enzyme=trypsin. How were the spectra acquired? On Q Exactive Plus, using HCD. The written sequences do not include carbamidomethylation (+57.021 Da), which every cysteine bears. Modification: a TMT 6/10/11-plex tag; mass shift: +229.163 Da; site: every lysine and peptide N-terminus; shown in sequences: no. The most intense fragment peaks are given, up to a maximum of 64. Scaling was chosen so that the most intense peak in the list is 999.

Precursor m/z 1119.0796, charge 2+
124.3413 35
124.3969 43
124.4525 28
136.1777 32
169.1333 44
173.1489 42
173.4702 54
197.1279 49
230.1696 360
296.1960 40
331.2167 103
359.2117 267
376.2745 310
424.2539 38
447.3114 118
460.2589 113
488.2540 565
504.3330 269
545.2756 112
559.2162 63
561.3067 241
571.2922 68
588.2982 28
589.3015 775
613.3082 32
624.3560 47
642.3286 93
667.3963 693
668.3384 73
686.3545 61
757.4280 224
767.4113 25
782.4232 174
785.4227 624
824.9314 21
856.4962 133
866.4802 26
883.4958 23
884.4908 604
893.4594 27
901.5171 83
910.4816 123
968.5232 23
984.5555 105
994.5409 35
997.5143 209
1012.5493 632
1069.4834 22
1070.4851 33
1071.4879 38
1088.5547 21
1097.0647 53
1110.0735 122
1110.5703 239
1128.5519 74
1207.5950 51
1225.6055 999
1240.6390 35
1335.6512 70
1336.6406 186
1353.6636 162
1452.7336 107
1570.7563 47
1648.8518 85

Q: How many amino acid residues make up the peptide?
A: It has 16 residues.

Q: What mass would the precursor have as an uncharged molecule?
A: With 1.00728 as the proton mass, (m/z − 1.00728) × 2 = 2236.145 Da.

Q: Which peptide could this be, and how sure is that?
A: EETPVVQPMSQDYGAK
Confidence in the match: firm, 99%

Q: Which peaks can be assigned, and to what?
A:
169.1333 int PV-CO
197.1279 int PV
230.1696 intact tag
296.1960 int PVV
331.2167 a(1)
359.2117 b(1)
376.2745 y(1)
424.2539 int PVVQ
447.3114 y(2)
460.2589 a(2)
488.2540 b(2)
504.3330 y(3)
559.2162 int PMSQD
561.3067 a(3)
571.2922 b(3)-H2O
589.3015 b(3)
613.3082 y(9)++
667.3963 y(4)
668.3384 b(4)-H2O
686.3545 b(4)
757.4280 a(5)
767.4113 b(5)-H2O
782.4232 y(5)
785.4227 b(5)
824.9314 y(13)++
856.4962 a(6)
866.4802 b(6)-H2O
884.4908 b(6)
893.4594 y(6)-NH3
910.4816 y(6)
984.5555 a(7)
994.5409 b(7)-H2O
997.5143 y(7)
1012.5493 b(7)
1110.0735 parent-H2O++
1110.5703 parent-NH3++
1128.5519 y(8)
1207.5950 y(9)-H2O
1225.6055 y(9)
1240.6390 b(9)
1335.6512 y(10)-H2O
1336.6406 y(10)-NH3
1353.6636 y(10)
1452.7336 y(11)
1570.7563 b(12)
1648.8518 y(13)

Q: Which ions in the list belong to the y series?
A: y1, y2, y3, y4, y5, y6, y7, y8, y9, y10, y11 and y13.

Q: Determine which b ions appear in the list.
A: b1, b2, b3, b4, b5, b6, b7, b9 and b12.

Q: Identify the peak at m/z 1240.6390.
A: Ion: b(9). m/z: 1240.6390. Corresponds to the first 9 residues (EETPVVQPM), charge 1+.

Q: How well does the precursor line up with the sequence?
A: Calc. m/z 1119.0798, error -0.2 ppm.